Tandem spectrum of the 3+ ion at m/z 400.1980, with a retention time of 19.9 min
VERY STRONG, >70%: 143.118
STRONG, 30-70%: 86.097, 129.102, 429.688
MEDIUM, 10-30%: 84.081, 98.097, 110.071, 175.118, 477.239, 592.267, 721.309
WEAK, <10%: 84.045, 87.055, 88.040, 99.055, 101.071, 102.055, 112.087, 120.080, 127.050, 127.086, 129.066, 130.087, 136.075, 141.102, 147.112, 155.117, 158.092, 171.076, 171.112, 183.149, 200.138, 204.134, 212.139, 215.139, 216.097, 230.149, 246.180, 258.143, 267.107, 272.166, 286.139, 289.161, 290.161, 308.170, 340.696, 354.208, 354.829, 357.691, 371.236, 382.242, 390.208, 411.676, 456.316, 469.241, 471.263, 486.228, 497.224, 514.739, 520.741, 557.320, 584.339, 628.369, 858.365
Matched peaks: y1 at 175.12; y2 at 289.16; y3 at 390.21; y4 at 477.24; y5 at 592.27; y6 at 721.31; y7 at 858.37; y7(2+) at 429.69; y8(2+) at 486.23; y9(2+) at 514.74; b1 at 171.11; y1-NH3 at 158.09; a1 at 143.12; a2 at 200.14; internal-TN at 216.10; internal-HE at 267.11; internal-GIH at 308.17; Imm-E-H2O at 84.05; Imm-L/I at 86.10; Imm-N at 87.06; Imm-D at 88.04; Imm-E at 102.06; Imm-H at 110.07; Imm-R-NH3 at 112.09
Peptide call: [+57.0215]-LGIHEDSTNR (good, 85%)
Modified residues: carbamidomethylation on the N-terminus; Molecular formula: C48H79N17O19; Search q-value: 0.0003; Protein's organism: Homo sapiens; Neutral mass: 1197.572 Da; Residues the ladder does not order: none

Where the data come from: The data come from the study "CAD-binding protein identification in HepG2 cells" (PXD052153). This one is from Homo sapiens. The sample: strain: HepG2; material: cell lysate; genotype: stable expression of FLAG-tagged CAD; treatment: pull-down with bait FLAG-CAD; extract: anti-FLAG M2 affinity purification, on-bead tryptic digest. The protease here was trypsin. Instrument = Q Exactive; fragmentation = HCD.